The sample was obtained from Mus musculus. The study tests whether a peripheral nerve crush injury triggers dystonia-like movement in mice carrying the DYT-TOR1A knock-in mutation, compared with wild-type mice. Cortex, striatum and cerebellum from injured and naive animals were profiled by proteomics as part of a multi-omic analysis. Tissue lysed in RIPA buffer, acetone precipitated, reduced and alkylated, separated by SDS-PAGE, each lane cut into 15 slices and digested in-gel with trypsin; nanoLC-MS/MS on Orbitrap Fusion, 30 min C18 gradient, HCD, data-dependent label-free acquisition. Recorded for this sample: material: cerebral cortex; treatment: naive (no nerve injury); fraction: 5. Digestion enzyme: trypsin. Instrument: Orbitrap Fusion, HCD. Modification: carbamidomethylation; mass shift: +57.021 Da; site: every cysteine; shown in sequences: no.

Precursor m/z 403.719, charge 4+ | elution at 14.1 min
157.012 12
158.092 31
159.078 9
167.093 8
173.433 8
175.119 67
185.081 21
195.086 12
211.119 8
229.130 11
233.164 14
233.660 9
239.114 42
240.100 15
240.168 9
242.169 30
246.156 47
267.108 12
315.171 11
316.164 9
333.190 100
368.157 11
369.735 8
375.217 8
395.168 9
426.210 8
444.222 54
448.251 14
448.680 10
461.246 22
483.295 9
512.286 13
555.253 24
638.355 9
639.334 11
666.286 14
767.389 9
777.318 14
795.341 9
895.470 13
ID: KKASLTHEQQQSAR - 90%
Chemical formula: C66H114N24O23 | Monoisotopic mass: 1610.8489 Da | Matched intensity: 63% | Bonds covered: 6 of 13 | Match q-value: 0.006 | Organism: Mus musculus
Peaks accounted for: 158.092 (y1-NH3); 159.078 (internal AS); 175.119 (y1); 211.119 (internal TH-CO); 229.130 (y2-NH3); 239.114 (internal TH); 240.168 (b2-NH3); 246.156 (y2); 267.108 (internal HE); 316.164 (y3-NH3); 333.190 (y3); 368.157 (internal THE); 375.217 (b7-NH3²⁺); 395.168 (internal HEQ); 444.222 (y4-NH3); 448.251 (b8²⁺); 461.246 (y4); 512.286 (b9²⁺)